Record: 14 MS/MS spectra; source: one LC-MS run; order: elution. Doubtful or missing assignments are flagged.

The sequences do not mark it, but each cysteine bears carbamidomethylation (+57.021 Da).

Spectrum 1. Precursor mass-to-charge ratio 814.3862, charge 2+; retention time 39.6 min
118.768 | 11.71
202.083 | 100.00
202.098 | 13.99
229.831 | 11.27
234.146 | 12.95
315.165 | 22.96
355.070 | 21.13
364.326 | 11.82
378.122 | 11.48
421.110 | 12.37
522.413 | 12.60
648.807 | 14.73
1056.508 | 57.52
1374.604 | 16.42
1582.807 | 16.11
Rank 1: SNIQEPNSHNSSVSK
Match probability: 90%
Other possibilities: none
Peak identities: b2 202.083, y10 1056.508, b3 315.165, y12-NH3²⁺ 648.807, y2 234.146

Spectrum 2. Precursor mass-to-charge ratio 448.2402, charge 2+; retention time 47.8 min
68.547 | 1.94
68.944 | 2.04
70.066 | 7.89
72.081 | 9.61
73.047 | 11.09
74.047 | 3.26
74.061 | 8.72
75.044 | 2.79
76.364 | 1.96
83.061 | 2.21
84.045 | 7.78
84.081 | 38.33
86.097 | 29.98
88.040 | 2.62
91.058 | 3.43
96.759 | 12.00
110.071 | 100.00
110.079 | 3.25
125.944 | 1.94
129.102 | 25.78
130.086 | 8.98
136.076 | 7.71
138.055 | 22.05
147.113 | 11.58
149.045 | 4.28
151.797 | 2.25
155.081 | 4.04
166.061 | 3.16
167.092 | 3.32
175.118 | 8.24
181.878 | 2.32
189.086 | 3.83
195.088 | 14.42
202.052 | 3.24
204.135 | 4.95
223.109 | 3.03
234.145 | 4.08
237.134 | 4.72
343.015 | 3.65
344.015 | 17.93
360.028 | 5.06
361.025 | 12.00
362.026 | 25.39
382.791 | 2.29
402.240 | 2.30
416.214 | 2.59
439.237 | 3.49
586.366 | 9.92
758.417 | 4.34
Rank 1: HGDALLNR
Match probability: 95%
Other possibilities: none
Peak identities: imm H 110.071, imm L/I 86.097, b2 195.088, y5 586.366, y1 175.118, y7 758.417, parent-H2O²⁺ 439.237, a2 167.092, imm D 88.040, y3 402.240

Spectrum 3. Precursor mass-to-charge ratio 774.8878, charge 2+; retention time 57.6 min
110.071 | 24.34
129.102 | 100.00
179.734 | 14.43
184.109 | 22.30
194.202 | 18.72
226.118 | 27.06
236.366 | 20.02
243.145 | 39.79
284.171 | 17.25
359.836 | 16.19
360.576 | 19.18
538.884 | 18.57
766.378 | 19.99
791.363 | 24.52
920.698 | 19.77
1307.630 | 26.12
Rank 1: NKTDISVSYADAHK
Match probability: 60%
Other possibilities: none
Peak identities: y1-H2O 129.102, b2 243.145, b2-NH3 226.118, y7 791.363, imm H 110.071, parent-NH3²⁺ 766.378, y2 284.171

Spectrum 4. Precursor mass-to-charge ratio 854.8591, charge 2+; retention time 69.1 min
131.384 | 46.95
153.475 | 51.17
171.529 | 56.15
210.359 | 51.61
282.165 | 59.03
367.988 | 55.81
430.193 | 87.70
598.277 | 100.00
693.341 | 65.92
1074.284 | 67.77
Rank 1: EGCNAACYGKPAPNEA
Match probability: 60%
Other possibilities: none
Peak identities: y6 598.277, y4 430.193

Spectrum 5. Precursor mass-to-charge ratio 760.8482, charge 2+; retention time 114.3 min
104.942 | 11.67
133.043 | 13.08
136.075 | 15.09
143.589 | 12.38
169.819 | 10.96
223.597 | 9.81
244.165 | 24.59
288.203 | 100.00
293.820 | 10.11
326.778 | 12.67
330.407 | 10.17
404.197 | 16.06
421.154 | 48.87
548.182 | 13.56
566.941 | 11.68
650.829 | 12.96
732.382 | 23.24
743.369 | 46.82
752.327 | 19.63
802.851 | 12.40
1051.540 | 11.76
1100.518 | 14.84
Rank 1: CPYGTAQPEICPK
Match probability: 90%
Other possibilities: none
Peak identities: b3 421.154, y6 743.369, y2 244.165, parent-NH3²⁺ 752.327, y3 404.197, imm Y 136.075, a1 133.043

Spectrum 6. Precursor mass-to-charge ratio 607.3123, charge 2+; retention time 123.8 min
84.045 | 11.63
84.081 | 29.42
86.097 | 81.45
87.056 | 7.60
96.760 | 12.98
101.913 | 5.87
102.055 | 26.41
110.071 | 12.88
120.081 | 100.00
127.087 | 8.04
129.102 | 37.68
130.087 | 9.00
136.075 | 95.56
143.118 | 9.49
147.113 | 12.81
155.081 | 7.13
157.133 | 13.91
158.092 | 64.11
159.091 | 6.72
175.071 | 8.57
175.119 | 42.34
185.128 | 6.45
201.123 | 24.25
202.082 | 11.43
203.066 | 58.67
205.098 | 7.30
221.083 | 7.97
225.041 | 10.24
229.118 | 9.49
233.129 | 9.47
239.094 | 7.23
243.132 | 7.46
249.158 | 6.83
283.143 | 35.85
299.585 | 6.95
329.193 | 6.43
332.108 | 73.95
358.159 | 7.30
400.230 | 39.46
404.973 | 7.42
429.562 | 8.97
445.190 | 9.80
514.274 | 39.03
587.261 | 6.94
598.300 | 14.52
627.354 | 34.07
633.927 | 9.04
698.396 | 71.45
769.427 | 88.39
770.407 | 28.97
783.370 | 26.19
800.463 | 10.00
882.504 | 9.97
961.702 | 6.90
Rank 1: SDELAAINPQR
Match probability: 99%
Other possibilities: none
Peak identities: y7 769.427, imm L/I 86.097, b3 332.108, y6 698.396, y1-NH3 158.092, b2 203.066, y1 175.119, y3 400.230, y4 514.274, y5 627.354, imm E 102.055, parent-H2O²⁺ 598.300, int. LA-CO 157.133, imm E-H2O 84.045, y8 882.504, b4 445.190, a2 175.071, imm N 87.056, int. EL 243.132, int. DEL 358.159, b6 587.261, int. LA 185.128

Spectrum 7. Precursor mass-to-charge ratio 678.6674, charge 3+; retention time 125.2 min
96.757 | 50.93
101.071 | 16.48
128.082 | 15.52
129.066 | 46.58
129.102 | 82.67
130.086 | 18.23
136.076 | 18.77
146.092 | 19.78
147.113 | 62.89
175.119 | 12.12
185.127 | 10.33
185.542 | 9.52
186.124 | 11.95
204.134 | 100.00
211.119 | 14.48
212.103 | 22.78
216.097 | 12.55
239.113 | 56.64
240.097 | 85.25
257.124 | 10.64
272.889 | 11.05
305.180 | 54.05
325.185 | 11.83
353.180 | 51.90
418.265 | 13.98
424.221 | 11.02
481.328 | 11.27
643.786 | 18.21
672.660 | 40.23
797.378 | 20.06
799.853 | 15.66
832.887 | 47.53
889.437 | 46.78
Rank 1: QQLANDEAYRDPTNLTGK
Match probability: 90%
Other possibilities: none
Peak identities: y2 204.134, b2-NH3 240.097, y1-H2O 129.102, y1 147.113, b2-H2O 239.113, y3 305.180, b3-NH3 353.180, y16²⁺ 889.437, parent-H2O³⁺ 672.660, y14²⁺ 797.378, imm Y 136.076, y1-NH3 130.086, b11-H2O²⁺ 643.786, a1 101.071, b14-H2O²⁺ 799.853, y4 418.265, int. TN 216.097, y2-H2O 186.124, b4-NH3 424.221, b2 257.124, int. LA 185.127

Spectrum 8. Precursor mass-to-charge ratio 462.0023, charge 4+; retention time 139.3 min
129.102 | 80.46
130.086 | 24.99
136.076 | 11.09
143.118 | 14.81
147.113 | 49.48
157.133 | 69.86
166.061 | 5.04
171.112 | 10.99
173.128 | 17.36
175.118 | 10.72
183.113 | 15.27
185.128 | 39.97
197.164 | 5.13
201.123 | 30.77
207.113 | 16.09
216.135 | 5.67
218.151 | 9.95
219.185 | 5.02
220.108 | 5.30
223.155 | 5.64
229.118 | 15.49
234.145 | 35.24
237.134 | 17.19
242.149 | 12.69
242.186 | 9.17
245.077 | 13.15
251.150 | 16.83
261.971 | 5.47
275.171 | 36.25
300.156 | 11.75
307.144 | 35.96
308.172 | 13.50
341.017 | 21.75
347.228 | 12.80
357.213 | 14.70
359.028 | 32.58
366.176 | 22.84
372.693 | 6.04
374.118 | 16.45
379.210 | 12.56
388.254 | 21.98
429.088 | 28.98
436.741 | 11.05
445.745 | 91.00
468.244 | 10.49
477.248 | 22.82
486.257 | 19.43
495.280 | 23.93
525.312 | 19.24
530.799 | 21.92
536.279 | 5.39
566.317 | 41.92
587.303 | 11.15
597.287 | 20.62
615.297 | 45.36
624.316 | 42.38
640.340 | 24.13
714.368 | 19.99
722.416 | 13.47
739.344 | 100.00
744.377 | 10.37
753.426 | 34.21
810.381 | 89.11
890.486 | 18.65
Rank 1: KLDEEVAAVHLDHLGAK
Match probability: 99%
Other possibilities: none
Peak identities: y8²⁺ 445.745, y1-H2O 129.102, y1 147.113, b5 615.297, y11²⁺ 566.317, y3 275.171, y7 753.426, y2-NH3 201.123, y1-NH3 130.086, y6 640.340, y9²⁺ 495.280, int. HLD 366.176, y4 388.254, y10²⁺ 530.799, b5-H2O 597.287, b6 714.368, b4 486.257, y5 525.312, y8 890.486, int. DEE 374.118, b3 357.213, int. AVH 308.172, int. VAA 242.149, int. AAVH 379.210, a5 587.303, y8-H2O²⁺ 436.741, b4-H2O 468.244, y2 218.151, b2 242.186
Likely co-fragmented peptide: IADFGLCK, charge 2, m/z 462.24; its peaks: b2 185.128, b3 300.156, y2 307.144, y4 477.248, y5 624.316, y6 739.344, y7 810.381

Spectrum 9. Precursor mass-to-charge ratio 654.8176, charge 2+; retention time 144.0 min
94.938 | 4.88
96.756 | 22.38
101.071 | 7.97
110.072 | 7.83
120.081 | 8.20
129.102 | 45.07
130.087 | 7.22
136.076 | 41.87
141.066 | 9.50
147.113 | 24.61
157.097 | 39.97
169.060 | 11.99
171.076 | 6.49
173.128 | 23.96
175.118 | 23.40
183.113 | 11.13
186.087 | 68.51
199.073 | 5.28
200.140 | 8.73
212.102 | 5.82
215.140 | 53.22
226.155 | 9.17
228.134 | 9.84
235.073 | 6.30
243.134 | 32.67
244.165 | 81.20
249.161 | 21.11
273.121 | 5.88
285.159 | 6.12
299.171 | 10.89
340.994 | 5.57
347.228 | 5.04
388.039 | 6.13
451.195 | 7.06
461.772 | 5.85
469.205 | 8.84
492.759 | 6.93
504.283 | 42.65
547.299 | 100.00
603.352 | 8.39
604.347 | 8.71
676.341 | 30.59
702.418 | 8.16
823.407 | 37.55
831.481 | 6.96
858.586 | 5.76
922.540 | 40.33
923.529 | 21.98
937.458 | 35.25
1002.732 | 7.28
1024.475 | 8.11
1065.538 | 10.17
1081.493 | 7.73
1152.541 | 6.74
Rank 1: VGAGSNFEPQFR
Match probability: 99%
Other possibilities: none
Peak identities: y4 547.299, int. GAG 186.087, a2 129.102, b2 157.097, y6 823.407, y7 937.458, y5 676.341, y1 175.118, b3 228.134, b6-NH3 469.205, a3 200.140, imm F 120.081, y8 1024.475, imm Q 101.071, y9 1081.493, y10 1152.541, b4 285.159, int. GAGS 273.121

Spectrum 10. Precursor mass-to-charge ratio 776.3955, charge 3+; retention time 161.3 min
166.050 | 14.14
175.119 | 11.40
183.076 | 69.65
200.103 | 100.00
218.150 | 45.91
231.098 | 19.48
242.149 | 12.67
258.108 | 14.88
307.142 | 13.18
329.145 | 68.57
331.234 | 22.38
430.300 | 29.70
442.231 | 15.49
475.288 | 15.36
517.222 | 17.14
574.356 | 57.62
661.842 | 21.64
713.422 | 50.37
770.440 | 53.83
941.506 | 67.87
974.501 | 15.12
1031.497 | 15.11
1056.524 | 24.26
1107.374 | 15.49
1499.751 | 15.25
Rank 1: AQELLQKEETTDGNGPADVLAK
Match probability: 90%
Other possibilities: none
Peak identities: b2 200.103, b2-NH3 183.076, b3 329.145, y10 941.506, y8 770.440, y7 713.422, y2 218.150, y4 430.300, y11 1056.524, y3 331.234, int. ET 231.098, b4 442.231, int. QE 258.108, int. LQ 242.149

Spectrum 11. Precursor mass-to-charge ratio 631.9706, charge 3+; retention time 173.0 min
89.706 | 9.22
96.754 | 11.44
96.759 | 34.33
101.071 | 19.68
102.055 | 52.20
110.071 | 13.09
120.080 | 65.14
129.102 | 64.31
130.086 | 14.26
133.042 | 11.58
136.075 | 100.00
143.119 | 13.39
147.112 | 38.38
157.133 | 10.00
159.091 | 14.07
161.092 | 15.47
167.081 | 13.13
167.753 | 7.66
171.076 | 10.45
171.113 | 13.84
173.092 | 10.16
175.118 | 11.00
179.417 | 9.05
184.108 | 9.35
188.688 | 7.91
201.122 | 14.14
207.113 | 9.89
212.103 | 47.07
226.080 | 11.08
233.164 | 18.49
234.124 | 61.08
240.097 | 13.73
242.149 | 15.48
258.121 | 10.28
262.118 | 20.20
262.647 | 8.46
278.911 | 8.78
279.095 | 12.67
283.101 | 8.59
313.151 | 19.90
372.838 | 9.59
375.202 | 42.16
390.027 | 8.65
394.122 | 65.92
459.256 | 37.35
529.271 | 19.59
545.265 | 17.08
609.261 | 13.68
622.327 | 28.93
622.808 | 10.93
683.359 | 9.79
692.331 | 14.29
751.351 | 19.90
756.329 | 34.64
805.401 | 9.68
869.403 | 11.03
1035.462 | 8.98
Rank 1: NFIPNTQNDVEYPNTK
Match probability: 90%
Other possibilities: none
Peak identities: imm Y 136.075, imm F 120.080, y1-H2O 129.102, a2 234.124, imm E 102.055, b3 375.202, y1 147.112, y4 459.256, b2 262.118, int. PNT 313.151, imm Q 101.071, y1-NH3 130.086, y3-NH3²⁺ 173.092

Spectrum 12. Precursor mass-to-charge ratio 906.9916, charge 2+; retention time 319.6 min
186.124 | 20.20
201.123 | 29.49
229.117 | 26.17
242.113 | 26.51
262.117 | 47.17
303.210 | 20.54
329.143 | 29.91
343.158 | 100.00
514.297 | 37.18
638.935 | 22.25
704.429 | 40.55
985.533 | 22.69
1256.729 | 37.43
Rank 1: DLNVDPIDQVPVVYVK
Match probability: 90%
Other possibilities: none
Peak identities: b3 343.158, y6 704.429, y11 1256.729, int. NVD 329.143, a2 201.123, b2 229.117

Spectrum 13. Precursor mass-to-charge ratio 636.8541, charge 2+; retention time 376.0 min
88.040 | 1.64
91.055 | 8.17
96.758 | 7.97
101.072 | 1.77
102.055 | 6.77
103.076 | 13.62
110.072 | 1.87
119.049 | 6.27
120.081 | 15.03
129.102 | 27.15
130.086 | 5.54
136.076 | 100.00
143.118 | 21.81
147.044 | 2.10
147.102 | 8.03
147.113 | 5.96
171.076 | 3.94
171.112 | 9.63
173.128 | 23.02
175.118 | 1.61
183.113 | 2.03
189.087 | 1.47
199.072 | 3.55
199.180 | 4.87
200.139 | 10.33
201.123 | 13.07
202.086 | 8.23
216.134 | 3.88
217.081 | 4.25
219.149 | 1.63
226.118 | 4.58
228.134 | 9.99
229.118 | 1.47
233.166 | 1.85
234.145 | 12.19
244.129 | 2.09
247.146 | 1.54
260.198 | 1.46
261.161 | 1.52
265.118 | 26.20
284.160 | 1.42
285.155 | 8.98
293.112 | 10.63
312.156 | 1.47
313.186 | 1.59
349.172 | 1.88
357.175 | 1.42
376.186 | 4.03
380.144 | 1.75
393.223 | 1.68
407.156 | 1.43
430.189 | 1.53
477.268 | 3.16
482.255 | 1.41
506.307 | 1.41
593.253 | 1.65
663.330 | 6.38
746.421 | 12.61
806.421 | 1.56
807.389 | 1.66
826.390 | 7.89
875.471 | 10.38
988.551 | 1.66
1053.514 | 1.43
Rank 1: GLNLEGMINALK
Match probability: 99%
Other possibilities: none
Peak identities: y1-H2O 129.102, a2 143.118, y7 746.421, y8 875.471, b2 171.112, b3 285.155, imm E 102.055, y1 147.113, y1-NH3 130.086, y9 988.551, y2 260.198

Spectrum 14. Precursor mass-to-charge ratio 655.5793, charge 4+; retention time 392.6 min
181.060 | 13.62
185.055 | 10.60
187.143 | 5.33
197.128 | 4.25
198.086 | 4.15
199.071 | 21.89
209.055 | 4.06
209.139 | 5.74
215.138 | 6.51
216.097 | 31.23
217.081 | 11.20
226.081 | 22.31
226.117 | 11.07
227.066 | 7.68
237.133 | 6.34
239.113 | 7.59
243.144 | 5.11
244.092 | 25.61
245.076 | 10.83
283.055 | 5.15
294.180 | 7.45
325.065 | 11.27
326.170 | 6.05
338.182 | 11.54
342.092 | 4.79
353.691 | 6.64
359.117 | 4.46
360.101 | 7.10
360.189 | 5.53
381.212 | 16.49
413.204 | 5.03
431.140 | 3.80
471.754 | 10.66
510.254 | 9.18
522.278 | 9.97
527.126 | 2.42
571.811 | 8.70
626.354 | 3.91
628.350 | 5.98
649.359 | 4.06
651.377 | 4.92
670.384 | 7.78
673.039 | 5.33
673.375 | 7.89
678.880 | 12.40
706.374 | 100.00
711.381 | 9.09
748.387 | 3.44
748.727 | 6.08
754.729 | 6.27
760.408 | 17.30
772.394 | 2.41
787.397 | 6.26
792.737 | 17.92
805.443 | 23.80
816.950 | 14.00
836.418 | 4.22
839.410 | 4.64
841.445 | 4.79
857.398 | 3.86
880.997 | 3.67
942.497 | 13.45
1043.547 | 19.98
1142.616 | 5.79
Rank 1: NEDEDAANKLYTLVTHVPVESFK
Match probability: 99%
Other possibilities: none
Peak identities: y6 706.374, a2 216.097, b2 244.092, y7 805.443, b2-H2O 226.081, int. ES-H2O 199.071, y9 1043.547, y21³⁺ 792.737, y13²⁺ 760.408, y3 381.212, y14²⁺ 816.950, y8 942.497, y12²⁺ 678.880, int. VTH 338.182, int. ES 217.081, int. ED 245.076, y8²⁺ 471.754, y9²⁺ 522.278, y4 510.254, y19³⁺ 711.381, y10²⁺ 571.811, y18³⁺ M+1 673.375, b2-NH3 227.066, int. TH 239.113, y2 294.180, int. DED 360.101, y6²⁺ 353.691, int. TL 215.138, int. HV 237.133, int. PVE 326.170, y11²⁺ 628.350, y10 1142.616, int. HV-CO 209.139, int. TL-CO 187.143, y18³⁺ 673.039, int. NK 243.144, int. PVES 413.204, b3-NH3 342.092, b3 359.117, int. VP 197.128, y17³⁺ 649.359, int. DEDA 431.140, y15²⁺ 880.997

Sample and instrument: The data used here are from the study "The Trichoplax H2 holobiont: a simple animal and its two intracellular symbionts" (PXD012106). Organism: Trichoplax sp. H2. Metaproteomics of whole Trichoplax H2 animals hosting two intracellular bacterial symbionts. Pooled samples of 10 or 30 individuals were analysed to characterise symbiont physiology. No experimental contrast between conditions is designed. Enzyme: trypsin. Fragmentation: HCD; instrument: Q Exactive.